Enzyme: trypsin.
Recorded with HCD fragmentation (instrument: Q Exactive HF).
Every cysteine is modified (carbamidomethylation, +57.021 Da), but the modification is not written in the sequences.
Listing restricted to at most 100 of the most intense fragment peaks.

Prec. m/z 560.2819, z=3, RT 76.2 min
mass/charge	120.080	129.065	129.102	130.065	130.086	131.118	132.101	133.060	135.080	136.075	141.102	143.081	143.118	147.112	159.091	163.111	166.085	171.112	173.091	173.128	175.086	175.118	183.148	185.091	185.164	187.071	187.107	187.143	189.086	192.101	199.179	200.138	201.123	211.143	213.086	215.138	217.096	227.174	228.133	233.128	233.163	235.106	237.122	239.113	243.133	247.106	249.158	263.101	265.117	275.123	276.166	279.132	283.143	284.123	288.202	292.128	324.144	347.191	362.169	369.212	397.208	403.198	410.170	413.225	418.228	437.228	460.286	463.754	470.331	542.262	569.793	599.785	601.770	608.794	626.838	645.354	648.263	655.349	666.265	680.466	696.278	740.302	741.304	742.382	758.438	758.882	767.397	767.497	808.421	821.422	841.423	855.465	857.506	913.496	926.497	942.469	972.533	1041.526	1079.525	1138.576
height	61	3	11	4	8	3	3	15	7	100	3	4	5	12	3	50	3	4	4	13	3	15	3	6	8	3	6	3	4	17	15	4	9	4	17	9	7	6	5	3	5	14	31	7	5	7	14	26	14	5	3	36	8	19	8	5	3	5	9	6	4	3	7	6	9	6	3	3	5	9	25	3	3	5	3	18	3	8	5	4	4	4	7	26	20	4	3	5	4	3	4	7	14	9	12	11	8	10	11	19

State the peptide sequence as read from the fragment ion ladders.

Precursor m/z = 560.2819, charge = 3+, neutral mass = 1677.824 Da.

y series | from C-terminus | start H2O + H+ (19.018):
y1 175.118: +156.100 = R
y2 276.166: +101.048 = T
y3 413.225: +137.059 = H
y4 542.262: +129.037 = E
y5 655.349: +113.087 = L/I
y6 742.382: +87.033 = S
y7 855.465: +113.083 = L/I
y8 926.497: +71.032 = A
y9 1041.526: +115.029 = D
y10 1138.576: +97.050 = P
What is left from the last y ion to MH+: 540.26 = an unassigned stretch

Putting the steps together: [540.26 Da]PDALSLEHTR. This is not a full sequence. I and L are not distinguished.

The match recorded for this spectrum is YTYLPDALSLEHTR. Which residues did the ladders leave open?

- YTYL: calculated 540.258, observed 540.26
Whole peptide: calculated 1677.836 Da, measured 1677.824.

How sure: 0.99
Fragment annotation:
m/z 136.08: imm. Y
m/z 175.12: y1
m/z 237.12: a2
m/z 247.11: b2-H2O
m/z 265.12: b2
m/z 276.17: y2
m/z 284.12: int(PDA)
m/z 397.21: int(LPDA)
m/z 410.17: b3-H2O
m/z 413.23: y3
m/z 463.75: y8++
m/z 542.26: y4
m/z 569.79: y10++
m/z 655.35: y5
m/z 742.38: y6
m/z 855.47: y7
m/z 926.50: y8
m/z 1041.53: y9
m/z 1138.58: y10